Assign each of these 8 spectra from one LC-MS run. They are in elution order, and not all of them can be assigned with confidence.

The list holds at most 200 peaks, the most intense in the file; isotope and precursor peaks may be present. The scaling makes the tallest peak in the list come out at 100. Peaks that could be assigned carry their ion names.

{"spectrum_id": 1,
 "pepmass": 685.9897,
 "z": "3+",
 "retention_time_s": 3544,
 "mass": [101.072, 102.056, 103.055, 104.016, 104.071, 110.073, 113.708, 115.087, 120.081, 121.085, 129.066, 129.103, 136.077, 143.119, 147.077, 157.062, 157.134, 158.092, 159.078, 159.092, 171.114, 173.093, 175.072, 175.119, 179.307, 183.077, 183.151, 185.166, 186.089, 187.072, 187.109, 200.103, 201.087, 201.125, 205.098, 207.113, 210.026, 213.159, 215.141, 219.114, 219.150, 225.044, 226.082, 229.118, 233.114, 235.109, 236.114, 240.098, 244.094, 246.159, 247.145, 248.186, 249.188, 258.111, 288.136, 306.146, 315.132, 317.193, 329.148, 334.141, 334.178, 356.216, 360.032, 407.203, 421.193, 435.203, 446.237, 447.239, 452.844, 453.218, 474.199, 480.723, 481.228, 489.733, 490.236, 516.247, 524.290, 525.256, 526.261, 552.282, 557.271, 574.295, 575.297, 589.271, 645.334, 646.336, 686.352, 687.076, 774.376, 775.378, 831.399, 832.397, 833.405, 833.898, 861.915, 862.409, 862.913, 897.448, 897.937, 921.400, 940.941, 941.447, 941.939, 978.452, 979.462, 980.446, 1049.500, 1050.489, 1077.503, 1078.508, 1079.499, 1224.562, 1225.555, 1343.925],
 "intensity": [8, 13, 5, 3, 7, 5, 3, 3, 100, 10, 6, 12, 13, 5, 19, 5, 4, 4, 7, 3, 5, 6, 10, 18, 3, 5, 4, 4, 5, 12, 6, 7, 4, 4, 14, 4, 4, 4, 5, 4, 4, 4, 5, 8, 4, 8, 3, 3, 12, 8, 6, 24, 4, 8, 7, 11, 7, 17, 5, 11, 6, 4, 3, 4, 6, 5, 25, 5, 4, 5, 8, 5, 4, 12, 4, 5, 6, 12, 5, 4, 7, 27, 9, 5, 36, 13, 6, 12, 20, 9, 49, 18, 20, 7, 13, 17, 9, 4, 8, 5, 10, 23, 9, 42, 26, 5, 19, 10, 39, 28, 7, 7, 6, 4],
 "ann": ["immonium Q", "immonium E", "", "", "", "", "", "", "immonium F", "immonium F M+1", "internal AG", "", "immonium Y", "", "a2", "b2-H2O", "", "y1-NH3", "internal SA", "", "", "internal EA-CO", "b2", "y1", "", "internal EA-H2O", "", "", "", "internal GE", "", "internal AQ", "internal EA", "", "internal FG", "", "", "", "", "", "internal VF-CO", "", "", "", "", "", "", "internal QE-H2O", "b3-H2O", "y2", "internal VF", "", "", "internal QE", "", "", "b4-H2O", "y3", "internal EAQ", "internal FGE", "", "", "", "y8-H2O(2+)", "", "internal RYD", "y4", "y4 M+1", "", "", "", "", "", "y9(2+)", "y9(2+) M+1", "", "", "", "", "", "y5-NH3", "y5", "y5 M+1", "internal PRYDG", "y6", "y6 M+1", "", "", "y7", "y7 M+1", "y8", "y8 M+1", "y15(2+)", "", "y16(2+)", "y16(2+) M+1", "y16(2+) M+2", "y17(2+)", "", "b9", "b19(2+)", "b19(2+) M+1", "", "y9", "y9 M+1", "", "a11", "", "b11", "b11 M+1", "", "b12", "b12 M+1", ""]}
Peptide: SSSAGPRYDGVFGEAQEAAR with an M+1 precursor
Certainty: very strong
Calculated monoisotopic mass: 2053.9453 Da | Precursor neutral mass: 2054.947 Da (M+1 peak)

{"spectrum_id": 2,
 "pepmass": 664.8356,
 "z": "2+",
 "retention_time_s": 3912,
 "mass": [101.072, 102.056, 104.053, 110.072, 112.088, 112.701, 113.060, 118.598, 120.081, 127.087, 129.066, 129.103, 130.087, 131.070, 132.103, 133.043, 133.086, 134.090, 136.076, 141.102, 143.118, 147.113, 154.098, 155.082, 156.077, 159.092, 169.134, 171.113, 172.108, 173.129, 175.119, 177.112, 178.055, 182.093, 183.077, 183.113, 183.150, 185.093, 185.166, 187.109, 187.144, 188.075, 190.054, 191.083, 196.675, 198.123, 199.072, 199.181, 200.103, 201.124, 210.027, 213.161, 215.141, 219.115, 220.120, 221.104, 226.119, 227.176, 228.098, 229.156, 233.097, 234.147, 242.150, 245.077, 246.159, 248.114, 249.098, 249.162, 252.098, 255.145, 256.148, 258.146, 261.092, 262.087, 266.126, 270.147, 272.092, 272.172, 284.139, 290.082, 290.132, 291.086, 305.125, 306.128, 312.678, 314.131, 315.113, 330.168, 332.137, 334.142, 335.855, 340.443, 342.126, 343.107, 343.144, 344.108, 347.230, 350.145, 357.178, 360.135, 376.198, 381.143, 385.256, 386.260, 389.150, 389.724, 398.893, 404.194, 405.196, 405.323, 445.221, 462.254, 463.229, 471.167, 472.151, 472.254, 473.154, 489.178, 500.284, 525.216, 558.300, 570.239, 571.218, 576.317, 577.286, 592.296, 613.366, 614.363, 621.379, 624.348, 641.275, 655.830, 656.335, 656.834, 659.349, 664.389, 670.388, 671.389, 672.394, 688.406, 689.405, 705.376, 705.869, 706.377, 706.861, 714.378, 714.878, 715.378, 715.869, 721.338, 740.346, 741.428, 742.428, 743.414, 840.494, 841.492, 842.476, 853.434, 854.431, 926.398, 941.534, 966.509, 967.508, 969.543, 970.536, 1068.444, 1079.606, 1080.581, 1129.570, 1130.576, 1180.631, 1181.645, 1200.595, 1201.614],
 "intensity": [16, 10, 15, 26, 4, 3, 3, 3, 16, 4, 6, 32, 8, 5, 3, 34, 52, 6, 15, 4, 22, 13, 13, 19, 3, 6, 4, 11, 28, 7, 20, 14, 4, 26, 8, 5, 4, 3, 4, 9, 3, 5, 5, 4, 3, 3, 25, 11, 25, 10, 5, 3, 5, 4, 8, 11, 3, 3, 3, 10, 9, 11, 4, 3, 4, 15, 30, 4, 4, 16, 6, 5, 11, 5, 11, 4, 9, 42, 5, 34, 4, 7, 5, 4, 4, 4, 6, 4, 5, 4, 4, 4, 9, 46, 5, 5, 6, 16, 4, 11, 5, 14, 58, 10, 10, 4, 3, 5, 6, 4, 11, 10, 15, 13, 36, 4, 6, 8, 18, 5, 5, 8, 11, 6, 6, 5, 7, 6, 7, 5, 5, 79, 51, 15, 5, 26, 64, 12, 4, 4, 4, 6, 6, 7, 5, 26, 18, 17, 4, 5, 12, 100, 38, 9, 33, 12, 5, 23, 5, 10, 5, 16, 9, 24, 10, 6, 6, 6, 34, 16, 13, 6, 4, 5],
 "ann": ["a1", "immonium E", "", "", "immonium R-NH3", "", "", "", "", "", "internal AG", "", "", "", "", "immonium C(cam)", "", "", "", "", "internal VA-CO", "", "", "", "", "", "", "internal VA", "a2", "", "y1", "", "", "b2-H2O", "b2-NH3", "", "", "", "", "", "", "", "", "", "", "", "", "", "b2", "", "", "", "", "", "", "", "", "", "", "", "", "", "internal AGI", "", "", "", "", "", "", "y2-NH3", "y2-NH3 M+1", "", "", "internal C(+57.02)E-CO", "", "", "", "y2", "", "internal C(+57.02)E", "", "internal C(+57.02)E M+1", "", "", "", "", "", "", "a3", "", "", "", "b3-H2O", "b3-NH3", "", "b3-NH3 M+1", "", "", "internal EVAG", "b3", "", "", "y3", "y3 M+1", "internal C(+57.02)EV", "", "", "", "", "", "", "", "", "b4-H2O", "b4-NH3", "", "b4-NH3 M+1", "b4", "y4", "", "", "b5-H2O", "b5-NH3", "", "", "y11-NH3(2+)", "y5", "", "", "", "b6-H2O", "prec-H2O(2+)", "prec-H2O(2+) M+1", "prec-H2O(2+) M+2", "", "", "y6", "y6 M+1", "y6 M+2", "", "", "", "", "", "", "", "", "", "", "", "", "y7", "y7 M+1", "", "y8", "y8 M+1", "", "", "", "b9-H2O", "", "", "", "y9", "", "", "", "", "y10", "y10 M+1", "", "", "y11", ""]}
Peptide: QAC(+57.02)EVAGIDIPR
Certainty: very strong
Calculated monoisotopic mass: 1327.6554 Da | Precursor neutral mass: 1327.657 Da

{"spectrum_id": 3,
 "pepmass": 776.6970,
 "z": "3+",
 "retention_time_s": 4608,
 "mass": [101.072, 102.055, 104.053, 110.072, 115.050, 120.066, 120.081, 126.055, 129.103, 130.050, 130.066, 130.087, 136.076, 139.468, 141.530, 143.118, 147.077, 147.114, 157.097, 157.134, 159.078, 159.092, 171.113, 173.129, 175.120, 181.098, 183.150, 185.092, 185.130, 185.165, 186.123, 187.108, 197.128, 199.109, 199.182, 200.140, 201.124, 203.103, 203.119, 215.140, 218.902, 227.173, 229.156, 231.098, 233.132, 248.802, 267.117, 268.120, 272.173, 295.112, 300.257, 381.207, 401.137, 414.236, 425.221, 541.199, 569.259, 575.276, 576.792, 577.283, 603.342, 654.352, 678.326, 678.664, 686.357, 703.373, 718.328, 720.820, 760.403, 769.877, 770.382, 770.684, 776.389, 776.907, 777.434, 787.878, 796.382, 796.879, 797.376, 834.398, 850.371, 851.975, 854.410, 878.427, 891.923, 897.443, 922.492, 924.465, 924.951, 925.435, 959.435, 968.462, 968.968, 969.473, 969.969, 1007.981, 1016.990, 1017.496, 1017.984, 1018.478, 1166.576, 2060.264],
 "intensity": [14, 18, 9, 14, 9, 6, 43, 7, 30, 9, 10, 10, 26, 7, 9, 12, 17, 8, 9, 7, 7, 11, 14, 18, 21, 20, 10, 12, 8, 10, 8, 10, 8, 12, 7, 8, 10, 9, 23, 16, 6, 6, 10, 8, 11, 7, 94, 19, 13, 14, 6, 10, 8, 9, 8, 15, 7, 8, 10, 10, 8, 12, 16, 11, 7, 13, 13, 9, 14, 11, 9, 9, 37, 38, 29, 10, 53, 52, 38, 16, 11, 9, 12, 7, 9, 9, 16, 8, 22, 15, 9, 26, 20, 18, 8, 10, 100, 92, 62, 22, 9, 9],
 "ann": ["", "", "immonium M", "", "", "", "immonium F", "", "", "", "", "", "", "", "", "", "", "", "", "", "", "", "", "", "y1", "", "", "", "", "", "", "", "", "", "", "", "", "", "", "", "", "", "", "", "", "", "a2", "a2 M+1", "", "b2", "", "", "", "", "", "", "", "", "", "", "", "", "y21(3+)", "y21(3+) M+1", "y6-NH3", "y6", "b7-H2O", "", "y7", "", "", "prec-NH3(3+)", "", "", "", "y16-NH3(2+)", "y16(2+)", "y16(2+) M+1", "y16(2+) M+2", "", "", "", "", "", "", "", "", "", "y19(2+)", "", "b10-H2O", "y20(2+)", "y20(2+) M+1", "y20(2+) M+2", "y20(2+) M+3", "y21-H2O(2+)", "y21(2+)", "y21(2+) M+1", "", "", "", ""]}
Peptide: M(+15.99)FPSGSLPGSVSASMDGLSDRGR with an M+1 precursor
Certainty: strong
Calculated monoisotopic mass: 2326.0682 Da | Precursor neutral mass: 2327.069 Da (M+1 peak)

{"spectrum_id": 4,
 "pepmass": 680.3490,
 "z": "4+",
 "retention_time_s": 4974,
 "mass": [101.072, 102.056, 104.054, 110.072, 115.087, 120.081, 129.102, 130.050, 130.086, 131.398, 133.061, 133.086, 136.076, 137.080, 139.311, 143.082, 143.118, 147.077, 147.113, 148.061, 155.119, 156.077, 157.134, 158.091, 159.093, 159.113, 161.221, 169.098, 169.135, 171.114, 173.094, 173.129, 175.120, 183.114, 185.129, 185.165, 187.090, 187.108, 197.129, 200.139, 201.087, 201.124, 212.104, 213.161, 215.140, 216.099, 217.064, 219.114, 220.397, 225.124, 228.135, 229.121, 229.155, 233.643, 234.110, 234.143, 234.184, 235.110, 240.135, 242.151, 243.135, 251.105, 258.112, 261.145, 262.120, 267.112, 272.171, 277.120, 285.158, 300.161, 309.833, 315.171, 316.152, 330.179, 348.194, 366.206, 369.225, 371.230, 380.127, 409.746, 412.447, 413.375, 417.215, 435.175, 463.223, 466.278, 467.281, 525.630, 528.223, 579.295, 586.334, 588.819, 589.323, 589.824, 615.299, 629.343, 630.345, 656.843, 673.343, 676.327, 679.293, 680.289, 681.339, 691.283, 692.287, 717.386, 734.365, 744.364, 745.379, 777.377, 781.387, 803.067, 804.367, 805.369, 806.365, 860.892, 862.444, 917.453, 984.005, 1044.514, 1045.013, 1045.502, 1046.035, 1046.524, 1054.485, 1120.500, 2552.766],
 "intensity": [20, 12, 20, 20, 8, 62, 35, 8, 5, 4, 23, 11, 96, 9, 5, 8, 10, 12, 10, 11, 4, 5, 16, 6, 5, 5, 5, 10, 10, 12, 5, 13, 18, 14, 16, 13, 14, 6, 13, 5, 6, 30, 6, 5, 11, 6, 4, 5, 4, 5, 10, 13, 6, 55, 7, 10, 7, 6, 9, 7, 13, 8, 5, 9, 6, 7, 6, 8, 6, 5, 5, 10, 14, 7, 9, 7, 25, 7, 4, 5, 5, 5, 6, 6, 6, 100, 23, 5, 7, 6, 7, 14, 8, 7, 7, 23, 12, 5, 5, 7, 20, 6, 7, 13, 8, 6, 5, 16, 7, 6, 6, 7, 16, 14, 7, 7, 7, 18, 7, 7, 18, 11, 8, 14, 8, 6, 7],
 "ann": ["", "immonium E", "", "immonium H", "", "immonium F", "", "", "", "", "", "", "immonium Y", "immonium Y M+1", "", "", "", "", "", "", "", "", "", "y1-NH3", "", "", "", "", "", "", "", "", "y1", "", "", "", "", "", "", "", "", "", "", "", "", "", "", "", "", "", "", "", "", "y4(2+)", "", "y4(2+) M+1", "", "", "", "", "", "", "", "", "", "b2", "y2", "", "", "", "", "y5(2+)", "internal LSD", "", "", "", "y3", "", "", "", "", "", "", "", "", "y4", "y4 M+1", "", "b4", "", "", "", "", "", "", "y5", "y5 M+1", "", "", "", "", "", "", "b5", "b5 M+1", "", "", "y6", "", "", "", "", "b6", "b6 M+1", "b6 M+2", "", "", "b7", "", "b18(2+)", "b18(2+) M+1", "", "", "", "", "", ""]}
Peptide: HENFYLLSDEKPVLSSLDYPPPR with an M+2 precursor
Certainty: very strong
Calculated monoisotopic mass: 2715.3544 Da | Precursor neutral mass: 2717.367 Da (M+2 peak)

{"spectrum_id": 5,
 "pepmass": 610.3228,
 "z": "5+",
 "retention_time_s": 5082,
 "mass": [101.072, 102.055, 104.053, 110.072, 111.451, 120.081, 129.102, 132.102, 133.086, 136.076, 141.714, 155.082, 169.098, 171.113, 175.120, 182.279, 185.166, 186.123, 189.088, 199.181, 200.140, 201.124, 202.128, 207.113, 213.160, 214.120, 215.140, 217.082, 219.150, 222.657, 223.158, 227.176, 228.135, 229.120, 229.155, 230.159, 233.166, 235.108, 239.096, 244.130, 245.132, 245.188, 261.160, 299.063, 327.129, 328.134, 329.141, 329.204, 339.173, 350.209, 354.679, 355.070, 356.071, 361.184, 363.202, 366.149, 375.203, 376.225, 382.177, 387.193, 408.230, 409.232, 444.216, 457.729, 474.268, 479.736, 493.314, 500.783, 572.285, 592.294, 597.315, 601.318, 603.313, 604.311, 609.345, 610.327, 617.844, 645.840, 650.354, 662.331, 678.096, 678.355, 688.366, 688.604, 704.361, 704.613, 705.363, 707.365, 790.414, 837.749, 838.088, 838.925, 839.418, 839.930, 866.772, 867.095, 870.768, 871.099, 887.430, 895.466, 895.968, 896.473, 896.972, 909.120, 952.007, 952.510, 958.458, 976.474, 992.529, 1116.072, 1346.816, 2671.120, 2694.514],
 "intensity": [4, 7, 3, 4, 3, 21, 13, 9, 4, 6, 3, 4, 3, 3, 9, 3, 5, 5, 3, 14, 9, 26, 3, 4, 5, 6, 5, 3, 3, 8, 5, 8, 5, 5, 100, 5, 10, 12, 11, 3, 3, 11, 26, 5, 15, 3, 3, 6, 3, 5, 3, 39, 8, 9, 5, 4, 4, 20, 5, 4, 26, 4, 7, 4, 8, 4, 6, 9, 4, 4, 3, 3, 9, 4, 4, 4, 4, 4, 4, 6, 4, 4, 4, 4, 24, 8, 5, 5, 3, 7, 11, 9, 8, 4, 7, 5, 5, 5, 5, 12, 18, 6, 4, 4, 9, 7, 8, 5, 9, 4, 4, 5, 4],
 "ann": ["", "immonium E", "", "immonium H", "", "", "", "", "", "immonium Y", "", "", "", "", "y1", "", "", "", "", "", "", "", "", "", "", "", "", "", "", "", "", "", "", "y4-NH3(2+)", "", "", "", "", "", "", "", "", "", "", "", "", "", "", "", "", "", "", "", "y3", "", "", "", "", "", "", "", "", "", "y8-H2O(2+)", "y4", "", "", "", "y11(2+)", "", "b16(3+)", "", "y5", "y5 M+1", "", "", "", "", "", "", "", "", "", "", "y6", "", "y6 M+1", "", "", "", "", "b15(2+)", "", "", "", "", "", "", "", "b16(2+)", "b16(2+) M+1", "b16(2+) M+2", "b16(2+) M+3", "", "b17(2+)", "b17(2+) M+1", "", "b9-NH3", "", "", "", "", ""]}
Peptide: YNHAIHVSALDRDLALLPGGDLTEIGER with an M+2 precursor
Certainty: strong
Calculated monoisotopic mass: 3044.5679 Da | Precursor neutral mass: 3046.578 Da (M+2 peak)

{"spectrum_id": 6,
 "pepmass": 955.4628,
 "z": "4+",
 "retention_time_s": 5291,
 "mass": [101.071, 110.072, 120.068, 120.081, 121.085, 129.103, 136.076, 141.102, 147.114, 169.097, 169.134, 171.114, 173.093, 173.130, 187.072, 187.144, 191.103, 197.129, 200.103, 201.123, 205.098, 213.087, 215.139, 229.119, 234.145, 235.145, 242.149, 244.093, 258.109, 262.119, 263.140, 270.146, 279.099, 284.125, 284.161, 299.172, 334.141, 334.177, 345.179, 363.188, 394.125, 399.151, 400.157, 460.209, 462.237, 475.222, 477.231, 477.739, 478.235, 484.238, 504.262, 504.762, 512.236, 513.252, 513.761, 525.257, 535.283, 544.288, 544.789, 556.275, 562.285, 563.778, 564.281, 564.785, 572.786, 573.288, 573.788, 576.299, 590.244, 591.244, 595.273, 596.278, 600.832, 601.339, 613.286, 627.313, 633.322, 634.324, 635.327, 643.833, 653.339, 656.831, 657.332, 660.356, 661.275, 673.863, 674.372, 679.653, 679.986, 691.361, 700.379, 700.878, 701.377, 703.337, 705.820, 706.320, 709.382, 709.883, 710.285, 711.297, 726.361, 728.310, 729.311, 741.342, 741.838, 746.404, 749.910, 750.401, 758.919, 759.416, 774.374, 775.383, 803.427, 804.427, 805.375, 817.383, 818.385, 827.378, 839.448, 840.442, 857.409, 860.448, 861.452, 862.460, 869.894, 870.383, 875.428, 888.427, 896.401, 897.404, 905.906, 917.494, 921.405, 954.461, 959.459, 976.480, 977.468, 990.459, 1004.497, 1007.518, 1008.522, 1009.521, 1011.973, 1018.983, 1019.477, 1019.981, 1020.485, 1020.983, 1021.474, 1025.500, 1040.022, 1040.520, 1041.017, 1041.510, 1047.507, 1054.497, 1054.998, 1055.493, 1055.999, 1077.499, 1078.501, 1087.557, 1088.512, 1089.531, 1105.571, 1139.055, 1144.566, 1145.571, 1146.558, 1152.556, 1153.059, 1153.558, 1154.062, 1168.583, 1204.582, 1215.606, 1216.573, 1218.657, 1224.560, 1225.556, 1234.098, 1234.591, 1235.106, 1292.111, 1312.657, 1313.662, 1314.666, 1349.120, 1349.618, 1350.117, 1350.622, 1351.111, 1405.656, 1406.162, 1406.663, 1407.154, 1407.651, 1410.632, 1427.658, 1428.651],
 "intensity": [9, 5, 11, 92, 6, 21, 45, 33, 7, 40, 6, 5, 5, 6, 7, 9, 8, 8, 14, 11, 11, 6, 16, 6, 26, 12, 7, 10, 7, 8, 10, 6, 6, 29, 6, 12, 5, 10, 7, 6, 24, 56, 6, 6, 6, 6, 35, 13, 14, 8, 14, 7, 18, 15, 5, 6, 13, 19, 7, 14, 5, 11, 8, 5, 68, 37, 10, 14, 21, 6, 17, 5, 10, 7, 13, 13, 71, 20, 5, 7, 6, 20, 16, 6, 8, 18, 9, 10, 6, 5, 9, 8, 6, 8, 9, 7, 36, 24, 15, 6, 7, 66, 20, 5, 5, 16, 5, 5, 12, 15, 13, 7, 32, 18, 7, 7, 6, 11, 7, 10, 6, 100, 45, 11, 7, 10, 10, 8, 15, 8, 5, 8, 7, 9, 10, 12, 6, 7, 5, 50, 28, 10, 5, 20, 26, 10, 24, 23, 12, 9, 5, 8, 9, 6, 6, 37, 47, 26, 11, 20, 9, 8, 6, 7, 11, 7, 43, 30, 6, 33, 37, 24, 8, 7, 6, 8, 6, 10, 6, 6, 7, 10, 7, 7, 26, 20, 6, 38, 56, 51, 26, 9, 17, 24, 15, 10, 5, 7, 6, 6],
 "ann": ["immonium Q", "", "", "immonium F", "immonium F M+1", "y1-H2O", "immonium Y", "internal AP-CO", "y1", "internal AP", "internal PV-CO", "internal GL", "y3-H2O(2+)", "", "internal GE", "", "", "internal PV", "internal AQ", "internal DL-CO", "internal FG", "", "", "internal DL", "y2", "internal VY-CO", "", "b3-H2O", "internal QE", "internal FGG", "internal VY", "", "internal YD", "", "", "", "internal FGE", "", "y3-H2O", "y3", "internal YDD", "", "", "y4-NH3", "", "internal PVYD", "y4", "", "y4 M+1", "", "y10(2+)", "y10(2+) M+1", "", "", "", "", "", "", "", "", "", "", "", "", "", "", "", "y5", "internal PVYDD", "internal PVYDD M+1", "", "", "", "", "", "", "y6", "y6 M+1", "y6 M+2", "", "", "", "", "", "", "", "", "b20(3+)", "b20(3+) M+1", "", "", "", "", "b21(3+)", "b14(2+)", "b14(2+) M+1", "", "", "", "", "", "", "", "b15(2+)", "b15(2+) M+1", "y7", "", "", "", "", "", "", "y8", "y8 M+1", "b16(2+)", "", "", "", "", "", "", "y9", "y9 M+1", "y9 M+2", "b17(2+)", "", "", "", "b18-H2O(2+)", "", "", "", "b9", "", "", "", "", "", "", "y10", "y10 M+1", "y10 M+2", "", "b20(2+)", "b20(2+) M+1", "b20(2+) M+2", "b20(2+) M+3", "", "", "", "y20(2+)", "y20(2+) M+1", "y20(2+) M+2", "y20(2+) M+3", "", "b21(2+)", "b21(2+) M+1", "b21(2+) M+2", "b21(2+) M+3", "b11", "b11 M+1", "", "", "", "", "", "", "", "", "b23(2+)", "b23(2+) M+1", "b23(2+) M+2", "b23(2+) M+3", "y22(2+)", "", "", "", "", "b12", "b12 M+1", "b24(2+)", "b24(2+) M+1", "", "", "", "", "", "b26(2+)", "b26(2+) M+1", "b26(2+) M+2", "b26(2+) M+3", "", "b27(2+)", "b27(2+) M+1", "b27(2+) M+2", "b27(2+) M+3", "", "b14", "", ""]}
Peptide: SSSAGPRYDGVFGEAQEAARAPVYDDLFGGLGVNESK with an M+2 precursor
Certainty: very strong
Calculated monoisotopic mass: 3815.8027 Da | Precursor neutral mass: 3817.822 Da (M+2 peak)

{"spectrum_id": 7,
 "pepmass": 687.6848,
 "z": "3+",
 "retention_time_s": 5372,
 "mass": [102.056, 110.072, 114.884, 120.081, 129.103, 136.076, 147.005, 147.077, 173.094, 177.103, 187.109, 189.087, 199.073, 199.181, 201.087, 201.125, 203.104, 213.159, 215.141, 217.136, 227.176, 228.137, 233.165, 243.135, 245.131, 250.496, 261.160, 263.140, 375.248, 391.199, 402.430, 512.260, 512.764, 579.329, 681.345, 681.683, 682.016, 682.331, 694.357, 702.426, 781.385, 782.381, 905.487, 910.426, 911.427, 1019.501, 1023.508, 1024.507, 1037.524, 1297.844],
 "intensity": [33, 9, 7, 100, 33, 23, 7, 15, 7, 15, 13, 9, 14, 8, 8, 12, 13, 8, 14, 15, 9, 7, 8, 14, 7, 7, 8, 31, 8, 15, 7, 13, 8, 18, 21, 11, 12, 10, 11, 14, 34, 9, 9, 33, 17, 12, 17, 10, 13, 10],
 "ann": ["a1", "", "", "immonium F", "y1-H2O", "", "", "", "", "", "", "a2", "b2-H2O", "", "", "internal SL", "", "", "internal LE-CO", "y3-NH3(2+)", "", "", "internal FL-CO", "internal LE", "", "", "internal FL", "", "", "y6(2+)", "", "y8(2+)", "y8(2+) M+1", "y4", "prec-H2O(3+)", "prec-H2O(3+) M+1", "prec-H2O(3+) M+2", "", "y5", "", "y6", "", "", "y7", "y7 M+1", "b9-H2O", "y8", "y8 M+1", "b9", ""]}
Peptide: ESLDKVFAFLESDERFK with an M+1 precursor
Certainty: strong
Calculated monoisotopic mass: 2059.0262 Da | Precursor neutral mass: 2060.033 Da (M+1 peak)

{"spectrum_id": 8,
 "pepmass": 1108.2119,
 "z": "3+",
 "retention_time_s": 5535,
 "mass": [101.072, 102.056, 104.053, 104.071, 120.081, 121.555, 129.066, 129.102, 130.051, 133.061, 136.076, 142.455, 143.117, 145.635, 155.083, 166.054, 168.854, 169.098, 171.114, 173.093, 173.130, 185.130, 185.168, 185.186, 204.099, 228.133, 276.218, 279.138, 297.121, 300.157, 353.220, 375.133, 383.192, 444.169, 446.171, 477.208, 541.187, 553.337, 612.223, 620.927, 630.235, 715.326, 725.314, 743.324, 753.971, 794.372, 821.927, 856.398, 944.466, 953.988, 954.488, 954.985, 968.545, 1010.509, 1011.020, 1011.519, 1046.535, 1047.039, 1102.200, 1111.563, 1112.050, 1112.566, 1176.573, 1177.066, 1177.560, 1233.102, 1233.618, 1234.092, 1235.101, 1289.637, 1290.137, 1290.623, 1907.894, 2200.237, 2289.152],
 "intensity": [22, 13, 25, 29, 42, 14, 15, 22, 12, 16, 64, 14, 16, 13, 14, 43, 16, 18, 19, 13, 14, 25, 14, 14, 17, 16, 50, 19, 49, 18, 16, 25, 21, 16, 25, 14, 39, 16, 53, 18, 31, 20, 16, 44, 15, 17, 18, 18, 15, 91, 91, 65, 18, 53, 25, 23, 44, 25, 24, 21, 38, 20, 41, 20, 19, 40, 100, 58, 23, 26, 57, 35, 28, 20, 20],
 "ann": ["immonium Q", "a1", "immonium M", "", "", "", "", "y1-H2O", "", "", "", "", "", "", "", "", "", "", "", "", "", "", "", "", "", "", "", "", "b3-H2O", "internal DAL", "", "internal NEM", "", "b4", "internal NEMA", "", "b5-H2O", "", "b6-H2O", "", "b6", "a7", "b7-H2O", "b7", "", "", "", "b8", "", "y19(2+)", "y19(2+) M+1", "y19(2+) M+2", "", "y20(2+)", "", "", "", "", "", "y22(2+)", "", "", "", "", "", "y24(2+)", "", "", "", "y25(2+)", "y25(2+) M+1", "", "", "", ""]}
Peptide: EGQEDALINEMALPSTVEALAKEDTSSSGSLK with an M+2 precursor
Certainty: weak
Precursor neutral mass: 3321.614 Da (M+2 peak)

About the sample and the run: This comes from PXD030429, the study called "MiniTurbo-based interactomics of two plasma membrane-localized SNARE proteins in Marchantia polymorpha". Species of origin: Marchantia polymorpha. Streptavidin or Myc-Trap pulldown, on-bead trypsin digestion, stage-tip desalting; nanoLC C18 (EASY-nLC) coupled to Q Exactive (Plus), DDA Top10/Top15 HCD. Enzyme used for proteolysis: trypsin. Acquisition: HCD on Q Exactive.